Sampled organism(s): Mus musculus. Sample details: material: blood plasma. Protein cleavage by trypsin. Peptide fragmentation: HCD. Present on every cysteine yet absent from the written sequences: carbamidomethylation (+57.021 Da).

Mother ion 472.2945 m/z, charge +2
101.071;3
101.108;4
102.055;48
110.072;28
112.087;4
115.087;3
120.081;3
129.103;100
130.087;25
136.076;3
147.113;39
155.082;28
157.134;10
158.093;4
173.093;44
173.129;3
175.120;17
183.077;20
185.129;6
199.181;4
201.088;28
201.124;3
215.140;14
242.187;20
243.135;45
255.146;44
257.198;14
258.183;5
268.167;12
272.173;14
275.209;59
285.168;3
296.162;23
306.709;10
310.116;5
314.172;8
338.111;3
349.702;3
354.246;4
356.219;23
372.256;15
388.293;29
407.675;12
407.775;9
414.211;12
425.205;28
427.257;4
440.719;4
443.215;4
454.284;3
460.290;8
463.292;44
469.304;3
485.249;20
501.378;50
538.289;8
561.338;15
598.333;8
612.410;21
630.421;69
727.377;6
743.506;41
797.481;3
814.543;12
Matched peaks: 147.113 is y1 +K | 275.209 is y2 +K | 388.293 is y3 +I | 501.378 is y4 +L | 630.421 is y5 +E | 743.506 is y6 +L | 372.256 is y6^2+ | 814.543 is y7 +A | 407.775 is y7^2+ | 201.088 is b2 +EA | 314.172 is b3 +L | 443.215 is b4 +E | 797.481 is b7 +LIK | 129.103 is y1-H2O | 130.087 is y1-NH3 | 257.198 is y2-H2O | 258.183 is y2-NH3 | 612.410 is y5-H2O | 306.709 is y5-H2O^2+ | 183.077 is b2-H2O | 296.162 is b3-H2O | 425.205 is b4-H2O | 538.289 is b5-H2O | 102.055 is a1 | 173.093 is a2 | 463.292 is prec-H2O^2+ | 157.134 is int. AL-CO | 185.129 is int. AL | 215.140 is int. LE-CO | 242.187 is int. IK | 243.135 is int. LE | 356.219 is int. LEL | 427.257 is int. ALEL | 469.304 is int. LELI | 101.108 is K immonium
Match: EALELIKK [firm]
Modifications: none
Molecular formula: C43H78N10O13
Theoretical neutral mass: 942.5750 Da
Precursor error: -0.6 ppm
Share of listed intensity explained: 76%
Source protein: Complement C3 (C3, P01027)
Position in protein: 1044-1051
Taxon: Mus musculus
Termini: one end was not made by the enzyme
Stretches of unproven order: none